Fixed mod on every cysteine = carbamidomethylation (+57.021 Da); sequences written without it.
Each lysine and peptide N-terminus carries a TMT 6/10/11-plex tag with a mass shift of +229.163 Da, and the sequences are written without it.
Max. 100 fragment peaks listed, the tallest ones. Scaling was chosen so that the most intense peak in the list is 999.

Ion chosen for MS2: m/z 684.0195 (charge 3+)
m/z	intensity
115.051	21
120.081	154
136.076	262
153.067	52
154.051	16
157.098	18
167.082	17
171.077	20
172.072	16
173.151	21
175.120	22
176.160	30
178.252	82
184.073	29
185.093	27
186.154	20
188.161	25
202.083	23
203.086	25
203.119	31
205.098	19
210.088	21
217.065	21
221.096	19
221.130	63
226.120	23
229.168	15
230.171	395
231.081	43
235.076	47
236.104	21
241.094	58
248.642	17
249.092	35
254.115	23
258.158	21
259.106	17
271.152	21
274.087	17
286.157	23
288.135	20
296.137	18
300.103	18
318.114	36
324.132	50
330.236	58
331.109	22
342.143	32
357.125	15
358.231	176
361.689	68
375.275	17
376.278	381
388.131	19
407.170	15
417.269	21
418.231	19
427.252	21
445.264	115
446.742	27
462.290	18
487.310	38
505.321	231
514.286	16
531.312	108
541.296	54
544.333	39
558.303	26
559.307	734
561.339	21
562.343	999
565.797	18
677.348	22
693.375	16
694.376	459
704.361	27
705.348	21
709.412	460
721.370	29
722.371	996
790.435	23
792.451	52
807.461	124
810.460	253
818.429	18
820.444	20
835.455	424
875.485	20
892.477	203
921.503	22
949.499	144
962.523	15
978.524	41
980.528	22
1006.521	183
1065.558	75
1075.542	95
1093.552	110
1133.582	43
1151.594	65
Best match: QSNYIGGGSM(ox)TFGEK
Assignment confidence: secure
Alternatives: none in contention
Modified residues: oxidation on M10 | Molecular formula: C83[13C]8H142N20[15N]2O29S | Calculated mass: 2049.0243 Da | Share of listed intensity explained: 85% | Protein: Uncharacterized protein (Dhaf_0277, B8G0S6) | Protein positions: 211-225 | Taxon: Desulfitobacterium hafniense | Precursor neutral mass: 2049.037 Da | Order taken from the database: none
Peak labels: 115.051 is int. GG; 120.081 is F immonium; 136.076 is Y immonium; 172.072 is int. GGG; 184.073 is int. SN-H2O; 202.083 is int. SN; 205.098 is int. FG; 217.065 is int. SM(ox)-H2O; 221.096 is int. M(ox)T-CO; 230.171 is intact tag; 231.081 is int. M(ox)T-H2O; 235.076 is int. SM(ox); 249.092 is int. M(ox)T; 259.106 is int. GGGS; 330.236 is a1; 358.231 is b1; 376.278 is y1; 417.269 is a2; 427.252 is b2-H2O; 445.264 is b2; 487.310 is y2-H2O; 505.321 is y2; 531.312 is a3; 541.296 is b3-H2O; 544.333 is y3-H2O; 559.307 is b3; 562.343 is y3; 694.376 is a4; 704.361 is b4-H2O; 705.348 is b4-NH3; 709.412 is y4; 722.371 is b4; 792.451 is y5-H2O; 807.461 is a5; 810.460 is y5; 818.429 is b5-NH3; 835.455 is b5; 892.477 is b6; 921.503 is a7; 949.499 is b7; 978.524 is a8; 980.528 is y7-CH4SO; 1006.521 is b8; 1065.558 is a9; 1075.542 is b9-H2O; 1093.552 is b9; 1151.594 is y10-CH4SO

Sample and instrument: Sample source (organism): Desulfitobacterium hafniense DCB-2. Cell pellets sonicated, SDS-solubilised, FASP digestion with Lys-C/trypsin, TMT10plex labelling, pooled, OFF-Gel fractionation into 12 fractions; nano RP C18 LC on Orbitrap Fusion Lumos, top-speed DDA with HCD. The sample: strain: DCB-2; material: cells; extract: OFF-Gel peptide fraction; fraction: 07. Protease: trypsin. Acquisition: HCD on Orbitrap Fusion Lumos.